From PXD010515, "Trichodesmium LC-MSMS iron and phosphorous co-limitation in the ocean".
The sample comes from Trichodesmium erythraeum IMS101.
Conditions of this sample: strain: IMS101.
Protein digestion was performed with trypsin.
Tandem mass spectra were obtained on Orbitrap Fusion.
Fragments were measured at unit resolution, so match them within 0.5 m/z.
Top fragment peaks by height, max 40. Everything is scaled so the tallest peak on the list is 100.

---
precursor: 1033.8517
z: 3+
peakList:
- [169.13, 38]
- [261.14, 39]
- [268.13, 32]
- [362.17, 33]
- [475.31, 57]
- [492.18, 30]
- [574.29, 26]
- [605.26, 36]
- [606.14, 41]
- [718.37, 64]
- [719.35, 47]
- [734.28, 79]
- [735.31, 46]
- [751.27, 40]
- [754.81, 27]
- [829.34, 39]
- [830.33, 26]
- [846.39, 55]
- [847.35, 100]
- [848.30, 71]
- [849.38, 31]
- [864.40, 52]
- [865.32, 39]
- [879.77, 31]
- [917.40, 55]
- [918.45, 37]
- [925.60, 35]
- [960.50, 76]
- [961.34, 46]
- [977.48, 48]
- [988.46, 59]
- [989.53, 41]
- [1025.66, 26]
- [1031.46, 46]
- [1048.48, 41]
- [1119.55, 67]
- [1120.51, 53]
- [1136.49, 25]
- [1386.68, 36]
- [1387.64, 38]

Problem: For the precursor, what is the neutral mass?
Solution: With 1.00728 as the proton mass, (m/z − 1.00728) × 3 = 3098.533 Da.

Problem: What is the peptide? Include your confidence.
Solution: QQDHLELIASENFTSPAVMAAQGSVLTNK [firm, 99%]

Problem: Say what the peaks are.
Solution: b7-NH3 847.35 | b6-NH3 734.28 | y11 1119.55 | y7 718.37 | y10 988.46 | y4 475.31 | y9 917.40 | y8 846.39 | y11 13C 1120.51 | b7 864.40 | b8 977.48 | b9-NH3 1031.46 | b6-NH3 13C 735.31 | b9 1048.48 | y10 13C 989.53 | b6 751.27 | y2 261.14 | y14 13C 1387.64 | y14 1386.68 | b5-NH3 605.26 | y3 362.17 | b4-NH3 492.18 | b13-H2O++ or b13-NH3++ 754.81 | y5 574.29